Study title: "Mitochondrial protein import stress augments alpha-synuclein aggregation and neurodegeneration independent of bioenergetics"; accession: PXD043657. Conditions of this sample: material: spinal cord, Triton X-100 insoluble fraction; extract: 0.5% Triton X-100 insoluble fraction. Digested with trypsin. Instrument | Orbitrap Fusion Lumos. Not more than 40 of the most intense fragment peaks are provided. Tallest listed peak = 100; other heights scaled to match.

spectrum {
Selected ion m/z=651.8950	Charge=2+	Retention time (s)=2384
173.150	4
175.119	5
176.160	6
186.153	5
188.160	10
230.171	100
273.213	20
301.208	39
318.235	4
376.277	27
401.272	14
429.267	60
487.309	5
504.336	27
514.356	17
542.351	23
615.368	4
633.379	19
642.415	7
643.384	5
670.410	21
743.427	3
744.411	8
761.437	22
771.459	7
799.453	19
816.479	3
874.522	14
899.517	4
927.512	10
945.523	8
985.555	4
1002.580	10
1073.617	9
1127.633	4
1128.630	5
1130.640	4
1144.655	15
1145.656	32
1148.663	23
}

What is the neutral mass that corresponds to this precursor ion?
That works out to 1301.775 Da: (m/z − 1.00728) × 2.

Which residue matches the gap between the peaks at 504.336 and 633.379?
gap=129.043; residue=glutamate (E); residue mass=129.043

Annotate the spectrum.
230.17 -> cleaved tag; 273.21 -> a1+; 301.21 -> b1+; 376.28 -> y1+; 401.27 -> a2+; 429.27 -> b2+; 487.31 -> y2-NH3+; 504.34 -> y2+; 514.36 -> a3+; 542.35 -> b3+; 615.37 -> y3-H2O+; 633.38 -> y3+; 642.42 -> a4+; 643.38 -> precursor-NH3++; 670.41 -> b4+; 743.43 -> y4-H2O+; 744.41 -> y4-NH3+; 761.44 -> y4+; 771.46 -> a5+; 799.45 -> b5+; 874.52 -> y5+; 899.52 -> a6+; 927.51 -> b6+; 985.56 -> y6-NH3+; 1002.58 -> y6+

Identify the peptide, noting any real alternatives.
[+229.1629]-AQIQEQK[+229.1629]
Est. probability: 99%

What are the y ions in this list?
y1, y2, y3, y4, y5 and y6.

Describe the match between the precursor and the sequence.
With a calculated m/z of 651.8927, the error comes to +3.5 ppm.

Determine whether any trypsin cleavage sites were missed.
Count: 0.